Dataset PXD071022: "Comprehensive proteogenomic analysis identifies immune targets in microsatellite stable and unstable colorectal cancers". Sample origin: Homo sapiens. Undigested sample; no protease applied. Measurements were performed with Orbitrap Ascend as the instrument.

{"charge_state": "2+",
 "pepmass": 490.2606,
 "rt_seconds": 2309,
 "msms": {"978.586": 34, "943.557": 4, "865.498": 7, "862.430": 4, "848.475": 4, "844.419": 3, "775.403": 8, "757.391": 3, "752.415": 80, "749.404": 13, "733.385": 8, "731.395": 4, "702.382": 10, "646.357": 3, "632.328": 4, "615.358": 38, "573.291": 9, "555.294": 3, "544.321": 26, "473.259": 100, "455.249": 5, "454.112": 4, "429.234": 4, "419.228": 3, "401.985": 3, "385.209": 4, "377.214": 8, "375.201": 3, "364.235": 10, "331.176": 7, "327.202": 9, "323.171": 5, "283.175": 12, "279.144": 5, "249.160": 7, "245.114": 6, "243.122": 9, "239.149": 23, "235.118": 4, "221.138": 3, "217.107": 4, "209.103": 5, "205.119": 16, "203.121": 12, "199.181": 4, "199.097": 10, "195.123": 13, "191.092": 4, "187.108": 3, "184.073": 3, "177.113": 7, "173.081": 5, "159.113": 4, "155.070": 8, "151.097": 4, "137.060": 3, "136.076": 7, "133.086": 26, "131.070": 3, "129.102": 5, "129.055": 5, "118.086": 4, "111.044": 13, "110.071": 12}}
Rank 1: MVKTSVESV (prob. 90%)
Precursor mass error: +1.1 ppm
Matched intensity: 12%
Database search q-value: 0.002
Neutral mass: 978.507 Da
Residues the ladder does not order: K3-V6
Ion assignments: 118.086 is y1; 205.119 is y2; 749.404 is y7; 375.201 is y7²⁺; 848.475 is y8; 646.357 is b6; 775.403 is b7; 862.430 is b8; 187.108 is y2-H2O; 731.395 is y7-H2O; 757.391 is b7-H2O; 844.419 is b8-H2O; 203.121 is a2